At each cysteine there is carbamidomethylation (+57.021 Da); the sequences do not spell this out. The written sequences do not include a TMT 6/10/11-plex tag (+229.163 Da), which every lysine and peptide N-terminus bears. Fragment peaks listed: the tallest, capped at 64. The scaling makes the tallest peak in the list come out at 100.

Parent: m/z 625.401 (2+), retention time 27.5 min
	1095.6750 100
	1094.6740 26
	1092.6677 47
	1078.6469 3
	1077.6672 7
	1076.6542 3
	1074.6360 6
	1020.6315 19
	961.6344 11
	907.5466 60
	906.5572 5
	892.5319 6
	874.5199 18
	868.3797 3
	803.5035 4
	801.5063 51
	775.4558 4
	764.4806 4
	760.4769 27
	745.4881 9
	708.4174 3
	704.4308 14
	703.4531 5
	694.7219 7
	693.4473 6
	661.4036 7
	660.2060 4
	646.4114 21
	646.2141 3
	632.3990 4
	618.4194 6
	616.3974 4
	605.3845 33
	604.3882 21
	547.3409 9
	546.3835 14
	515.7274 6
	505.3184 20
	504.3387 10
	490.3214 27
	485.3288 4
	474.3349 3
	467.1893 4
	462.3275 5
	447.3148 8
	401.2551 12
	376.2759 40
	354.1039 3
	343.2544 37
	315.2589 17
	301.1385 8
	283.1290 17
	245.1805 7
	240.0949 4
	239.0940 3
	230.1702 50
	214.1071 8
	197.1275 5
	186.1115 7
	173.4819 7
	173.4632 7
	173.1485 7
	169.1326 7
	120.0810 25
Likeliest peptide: LFGVVEK
Estimated confidence: 0.99
Calculated monoisotopic mass: 1248.7848 Da; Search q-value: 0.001; Residues whose order the peaks leave open: none
Assignments: immonium F (120.08) | whole tag (230.17) | a1 (315.26) | b1 (343.25) | y1 (376.28) | a2 (462.33) | b2 (490.32) | y2 (505.32) | b3 (547.34) | y3 (604.39) | p-18^2+ (616.40) | a4 (618.42) | b4 (646.41) | y4 (703.45) | b5 (745.49) | y5 (760.48) | b6 (874.52) | y6 (907.55)

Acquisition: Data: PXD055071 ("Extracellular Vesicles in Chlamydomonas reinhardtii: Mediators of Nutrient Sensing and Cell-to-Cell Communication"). The sample comes from Chlamydomonas reinhardtii. Conditions of this sample: material: extracellular vesicles from culture medium. The protease used was trypsin. Which instrument and fragmentation? Orbitrap Fusion and HCD.